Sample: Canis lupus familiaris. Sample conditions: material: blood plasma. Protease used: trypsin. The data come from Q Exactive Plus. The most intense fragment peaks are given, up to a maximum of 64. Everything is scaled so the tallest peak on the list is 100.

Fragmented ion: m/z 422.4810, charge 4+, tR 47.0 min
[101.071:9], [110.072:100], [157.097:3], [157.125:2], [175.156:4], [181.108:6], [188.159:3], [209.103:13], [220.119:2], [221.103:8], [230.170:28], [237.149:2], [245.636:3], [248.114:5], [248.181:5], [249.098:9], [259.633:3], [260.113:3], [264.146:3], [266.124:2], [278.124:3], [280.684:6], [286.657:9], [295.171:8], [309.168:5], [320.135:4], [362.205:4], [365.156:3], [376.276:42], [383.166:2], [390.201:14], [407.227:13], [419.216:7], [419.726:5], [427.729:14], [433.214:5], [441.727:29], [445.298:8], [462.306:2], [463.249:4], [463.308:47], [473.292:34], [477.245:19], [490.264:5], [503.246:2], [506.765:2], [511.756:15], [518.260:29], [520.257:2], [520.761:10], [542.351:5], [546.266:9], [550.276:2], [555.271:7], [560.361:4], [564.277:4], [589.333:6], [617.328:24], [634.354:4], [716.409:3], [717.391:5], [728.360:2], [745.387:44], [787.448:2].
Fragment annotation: [(376.276, "y1 +K[TMT6plex]"), (463.308, "y2 +S"), (560.361, "y3 +P"), (280.684, "y3++"), (390.201, "b1 +[TMT6plex]-C[Carbamidomethyl]"), (518.260, "b2 +Q"), (617.328, "b3 +V"), (745.387, "b4 +Q"), (441.727, "b5++ +H"), (477.245, "b6++ +A"), (520.761, "b7++ +S"), (564.277, "b8++ +S"), (445.298, "y2-H2O"), (542.351, "y3-H2O"), (716.409, "y5-H2O"), (787.448, "y6-H2O"), (463.249, "y7-NH3++"), (728.360, "b4-NH3"), (433.214, "b5-NH3++"), (511.756, "b7-H2O++"), (555.271, "b8-H2O++"), (362.205, "a1"), (490.264, "a2"), (589.333, "a3"), (717.391, "a4"), (181.108, "internal-HA-CO"), (209.103, "internal-HA"), (266.124, "internal-QH"), (383.166, "internal-HASS"), (101.071, "imm. Q"), (110.072, "imm. H"), (230.170, "whole tag")]
Sequence: [TMT6plex]-C[Carbamidomethyl]QVQHASSPSK[TMT6plex] [99%]
Mods: a TMT 6/10/11-plex tag on the N-terminus, carbamidomethylation on C1 and a TMT 6/10/11-plex tag on K11 | Formula: C65[13C]8H121N19[15N]2O22S | Theoretical neutral mass: 1685.8925 Da | Precursor error: +1.4 ppm | Bond coverage: 10 of 10 | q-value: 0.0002 | Order taken from the database: none